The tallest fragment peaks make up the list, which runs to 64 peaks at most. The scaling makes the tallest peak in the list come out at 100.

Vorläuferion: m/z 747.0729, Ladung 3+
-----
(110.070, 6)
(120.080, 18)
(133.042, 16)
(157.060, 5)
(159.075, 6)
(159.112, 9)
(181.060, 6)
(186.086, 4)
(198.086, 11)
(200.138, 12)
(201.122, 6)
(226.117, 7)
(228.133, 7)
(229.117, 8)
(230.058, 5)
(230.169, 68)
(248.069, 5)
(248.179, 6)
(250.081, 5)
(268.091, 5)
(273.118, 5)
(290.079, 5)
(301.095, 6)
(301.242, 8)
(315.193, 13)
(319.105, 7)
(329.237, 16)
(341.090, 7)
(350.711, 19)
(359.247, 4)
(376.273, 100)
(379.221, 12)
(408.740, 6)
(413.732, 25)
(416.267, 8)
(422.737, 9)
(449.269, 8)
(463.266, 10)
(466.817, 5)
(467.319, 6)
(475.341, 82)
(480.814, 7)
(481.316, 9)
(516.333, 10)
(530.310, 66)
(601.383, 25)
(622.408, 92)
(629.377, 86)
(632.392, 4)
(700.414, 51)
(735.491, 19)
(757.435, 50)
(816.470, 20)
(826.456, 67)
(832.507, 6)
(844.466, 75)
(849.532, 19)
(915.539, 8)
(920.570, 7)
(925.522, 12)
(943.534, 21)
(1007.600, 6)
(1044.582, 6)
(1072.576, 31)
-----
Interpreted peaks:
376.273  y1 +K[TMT6plex]
475.341  y2 +V
622.408  y3 +F
735.491  y4 +L
849.532  y5 +N
920.570  y6 +A
1007.600  y7 +S
329.237  b1 +[TMT6plex]-V
416.267  b2 +S
530.310  b3 +N
629.377  b4 +V
700.414  b5 +A
757.435  b6 +G
844.466  b7 +S
943.534  b8 +V
1072.576  b9 +E
359.247  y1-NH3
832.507  y5-NH3
826.456  b7-H2O
925.522  b8-H2O
301.242  a1
601.383  a4
816.470  a7
915.539  a8
1044.582  a9
159.075  internal-SA
186.086  internal-AN
200.138  internal-NL-CO
201.122  internal-VE-CO
228.133  internal-NL
229.117  internal-VE
230.058  internal-C[Carbamidomethyl]S-H2O
248.069  internal-C[Carbamidomethyl]S
273.118  internal-SAN
290.079  internal-EC[Carbamidomethyl]
301.095  internal-C[Carbamidomethyl]SA-H2O
319.105  internal-C[Carbamidomethyl]SA
120.080  immonium F
133.042  immonium C(cam)
230.169  cleaved tag
Putative peptide: [TMT6plex]-VSNVAGSVEC[Carbamidomethyl]SANLFVK[TMT6plex] (99%)
Mods: a TMT 6/10/11-plex tag on the N-terminus, carbamidomethylation on C10 and a TMT 6/10/11-plex tag on K17 | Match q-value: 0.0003

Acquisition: Digestion protease: trypsin. Fragmentation type: HCD.